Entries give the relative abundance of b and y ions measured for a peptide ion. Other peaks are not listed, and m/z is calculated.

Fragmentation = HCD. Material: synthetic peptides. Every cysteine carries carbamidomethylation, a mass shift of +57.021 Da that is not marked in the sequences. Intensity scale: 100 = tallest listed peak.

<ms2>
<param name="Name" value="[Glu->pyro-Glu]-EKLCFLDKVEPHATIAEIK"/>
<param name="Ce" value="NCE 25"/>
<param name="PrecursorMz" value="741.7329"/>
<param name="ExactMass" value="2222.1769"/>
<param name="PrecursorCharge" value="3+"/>
<Mz>147.113 240.134 260.197 353.218 387.204 389.239 441.756 460.277 490.282 513.249 554.803 558.299 573.361 604.338 622.821 660.317 668.385 671.347 674.408 725.899 739.877 745.445 773.401 775.395 782.441 825.919 855.975 888.428 917.980 935.990 979.557 982.501 992.532 1016.523 1039.043 1108.600 1115.592 1244.634</Mz>
<rel_int>27 14 67 15 2 1 10 4 100 13 8 4 2 5 15 8 34 5 11 18 23 25 8 14 18 5 20 14 8 15 21 70 11 3 15 4 5 30</rel_int>
<label>"y1" "b2" "y2" "b3" "b6++" "y3" "y8++" "y4" "y9++" "b4" "y10++" "b9++" "y5" "y11++" "b10++" "b5" "y12++" "b11++" "y6" "y13++" "b12++" "y7" "b6" "b13++" "y14++" "b14++" "y15++" "b7" "b16++" "y16++" "y9" "b17++" "y17++" "b8" "b18++" "y10" "b9" "b10"</label>
</ms2>

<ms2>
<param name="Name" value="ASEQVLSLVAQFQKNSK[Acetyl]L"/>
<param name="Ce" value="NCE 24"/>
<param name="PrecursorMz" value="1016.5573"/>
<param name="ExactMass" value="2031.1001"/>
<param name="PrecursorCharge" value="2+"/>
<Mz>302.207 389.239 416.178 503.282 515.246 628.330 631.377 715.362 759.436 822.441 828.446 865.957 906.504 927.515 951.010 998.552 1034.563 1105.600 1126.610 1204.668 1273.679 1317.753 1401.737 1404.785 1517.869 1643.875 1730.907</Mz>
<rel_int>44 16 11 9 33 30 36 15 23 5 25 12 41 47 39 25 35 100 21 58 21 19 5 36 29 13 21</rel_int>
<label>"y2" "y3" "b4" "y4" "b5" "b6" "y5" "b7" "y6" "b15++" "b8" "b16++" "y7" "b9" "b17++" "b10" "y8" "y9" "b11" "y10" "b12" "y11" "b13" "y12" "y13" "b15" "b16"</label>
</ms2>

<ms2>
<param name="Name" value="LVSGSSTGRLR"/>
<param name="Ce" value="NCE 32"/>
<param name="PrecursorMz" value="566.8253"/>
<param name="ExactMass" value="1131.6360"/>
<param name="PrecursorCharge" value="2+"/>
<Mz>175.119 213.160 417.233 460.749 510.283 833.459 845.448 920.491 958.532</Mz>
<rel_int>67 67 11 78 44 11 22 100 11</rel_int>
<label>"y1" "b2" "y8++" "y9++" "y10++" "y8" "b9" "y9" "b10"</label>
</ms2>

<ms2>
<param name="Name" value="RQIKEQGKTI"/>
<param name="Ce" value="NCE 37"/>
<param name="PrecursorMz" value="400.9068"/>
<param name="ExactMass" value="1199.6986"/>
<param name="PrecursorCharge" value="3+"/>
<Mz>132.102 233.150 285.167 328.198 398.251 418.266 420.738 484.785 526.346 535.309 655.389 783.447 840.469</Mz>
<rel_int>43 20 100 17 91 6 5 26 38 3 27 15 28</rel_int>
<label>"y1" "y2" "b2" "b5++" "b3" "y4" "b7++" "b8++" "b4" "b9++" "b5" "b6" "b7"</label>
</ms2>

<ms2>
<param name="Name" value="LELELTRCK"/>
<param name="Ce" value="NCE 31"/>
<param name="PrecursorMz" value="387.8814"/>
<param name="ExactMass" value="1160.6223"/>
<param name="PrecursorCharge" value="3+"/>
<Mz>147.113 243.134 282.650 307.143 339.192 356.218 403.713 460.255 463.245 524.776 564.292 677.376 806.419 919.503</Mz>
<rel_int>5 63 4 10 24 2 24 35 15 12 68 100 80 3</rel_int>
<label>"y1" "b2" "y4++" "y2" "y5++" "b3" "y6++" "y7++" "y3" "y8++" "y4" "y5" "y6" "y7"</label>
</ms2>

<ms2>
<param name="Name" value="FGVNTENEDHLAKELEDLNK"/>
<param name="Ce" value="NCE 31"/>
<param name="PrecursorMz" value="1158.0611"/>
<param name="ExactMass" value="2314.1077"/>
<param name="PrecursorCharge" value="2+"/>
<Mz>147.113 205.097 261.156 304.166 374.240 418.208 489.267 519.256 618.309 648.299 731.393 762.342 792.868 834.415 849.410 860.436 891.384 898.937 913.931 949.461 971.445 1027.987 1056.016 1059.568 1084.527 1085.008 1143.470 1172.652 1256.554 1309.711 1327.591 1424.738 1455.686 1667.823 1697.813 1826.856 1941.882</Mz>
<rel_int>24 32 100 17 75 19 69 13 35 10 75 7 12 5 7 46 13 8 10 15 34 13 10 48 10 35 44 25 40 45 39 20 21 19 6 13 15</rel_int>
<label>"y1" "b2" "y2" "b3" "y3" "b4" "y4" "b5" "y5" "b6" "y6" "b7" "b14++" "y14++" "b15++" "y7" "b8" "y15++" "b16++" "y16++" "b17++" "b18++" "y18++" "y9" "y19++" "b19++" "b10" "y10" "b11" "y11" "b12" "y12" "b13" "y14" "b15" "b16" "b17"</label>
</ms2>